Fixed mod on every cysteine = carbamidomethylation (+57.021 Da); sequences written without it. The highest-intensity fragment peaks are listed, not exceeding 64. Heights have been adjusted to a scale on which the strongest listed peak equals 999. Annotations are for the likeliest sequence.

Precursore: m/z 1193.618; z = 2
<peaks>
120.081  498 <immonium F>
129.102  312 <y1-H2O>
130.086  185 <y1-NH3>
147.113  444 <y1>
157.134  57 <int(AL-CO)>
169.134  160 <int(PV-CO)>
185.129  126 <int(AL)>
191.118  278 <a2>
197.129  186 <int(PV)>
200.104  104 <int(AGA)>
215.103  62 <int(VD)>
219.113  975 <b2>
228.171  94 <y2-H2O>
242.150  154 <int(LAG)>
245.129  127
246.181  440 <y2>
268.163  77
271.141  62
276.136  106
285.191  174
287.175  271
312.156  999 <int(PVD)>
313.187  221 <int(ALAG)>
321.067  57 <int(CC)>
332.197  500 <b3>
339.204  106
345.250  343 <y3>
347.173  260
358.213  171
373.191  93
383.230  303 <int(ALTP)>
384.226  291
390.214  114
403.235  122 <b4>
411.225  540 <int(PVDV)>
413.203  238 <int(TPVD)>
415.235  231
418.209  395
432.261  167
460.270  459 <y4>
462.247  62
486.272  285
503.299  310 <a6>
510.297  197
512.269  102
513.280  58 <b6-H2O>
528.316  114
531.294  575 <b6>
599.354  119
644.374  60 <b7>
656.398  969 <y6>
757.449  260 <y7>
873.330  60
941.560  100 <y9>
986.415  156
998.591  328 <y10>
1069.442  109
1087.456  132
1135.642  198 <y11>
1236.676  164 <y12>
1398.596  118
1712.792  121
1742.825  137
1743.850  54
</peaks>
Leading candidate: FALAGAICCSVTHGALTPVDVVK, 99%
PTMs: only the fixed ones
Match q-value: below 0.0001
Observed mass: 2385.221 Da
Stretches of unproven order: F1-A2, G5-A6, C8-V11, A15-L16, P18-V19

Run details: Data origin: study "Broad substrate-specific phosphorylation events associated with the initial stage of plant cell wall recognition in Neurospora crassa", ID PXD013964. Biological source: Neurospora crassa. Experimental condition: strain: FGSC 2489; genotype: wild type; medium: Vogel's salts, pre-grown on 2% sucrose; treatment: D-galacturonic acid + L-rhamnose; dose: 1 mM each; time: 2 minute. Digest: trypsin. Mass spectrometer used: Q Exactive.